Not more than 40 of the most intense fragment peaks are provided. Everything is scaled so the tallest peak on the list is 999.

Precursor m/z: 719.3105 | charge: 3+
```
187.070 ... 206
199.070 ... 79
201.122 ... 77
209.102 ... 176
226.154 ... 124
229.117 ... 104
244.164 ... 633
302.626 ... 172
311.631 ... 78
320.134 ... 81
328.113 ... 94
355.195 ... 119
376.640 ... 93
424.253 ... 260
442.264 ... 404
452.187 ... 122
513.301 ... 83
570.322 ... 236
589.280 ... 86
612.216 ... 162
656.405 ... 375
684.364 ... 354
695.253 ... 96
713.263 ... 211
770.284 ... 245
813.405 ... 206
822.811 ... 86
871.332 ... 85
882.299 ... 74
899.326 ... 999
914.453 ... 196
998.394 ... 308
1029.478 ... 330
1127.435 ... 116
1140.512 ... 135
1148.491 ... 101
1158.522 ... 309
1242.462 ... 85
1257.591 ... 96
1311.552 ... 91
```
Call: HAENC[Carbamidomethyl]TGEVEDTENGAPTPK (99%)
Chemical formula: C86H134N26O37S
Monoisotopic mass: 2154.9124 Da
Error: -1.3 ppm
Share of listed intensity explained: 84%
Bonds covered: 15 of 19
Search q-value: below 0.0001
From protein: Transcriptional repressor CTCF (CTCF, A0A671XMZ4)
Taxon: Sparus aurata
Neutral mass: 2154.910 Da
Matched peaks:
- 187.070: int(GE)
- 201.122: int(EV-CO)
- 209.102: b(2)
- 226.154: y(2)-H2O
- 229.117: int(EV)
- 244.164: y(2)
- 320.134: b(3)-H2O
- 376.640: b(7)-H2O^2
- 424.253: y(4)-H2O
- 442.264: y(4)
- 452.187: b(4)
- 513.301: y(5)
- 570.322: y(6)
- 612.216: b(5)
- 684.364: y(7)
- 695.253: b(6)-H2O
- 713.263: b(6)
- 770.284: b(7)
- 813.405: y(8)
- 871.332: a(8)
- 882.299: b(8)-NH3
- 899.326: b(8)
- 914.453: y(9)
- 998.394: b(9)
- 1029.478: y(10)
- 1127.435: b(10)
- 1140.512: y(11)-H2O
- 1158.522: y(11)
- 1242.462: b(11)
- 1257.591: y(12)

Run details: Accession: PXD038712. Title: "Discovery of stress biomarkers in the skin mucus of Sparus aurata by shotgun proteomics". The sample originates from Sparus aurata. Experimental condition: material: skin mucus; treatment: hypoxia. Proteolytic enzyme: trypsin. MS/MS acquired on Q Exactive.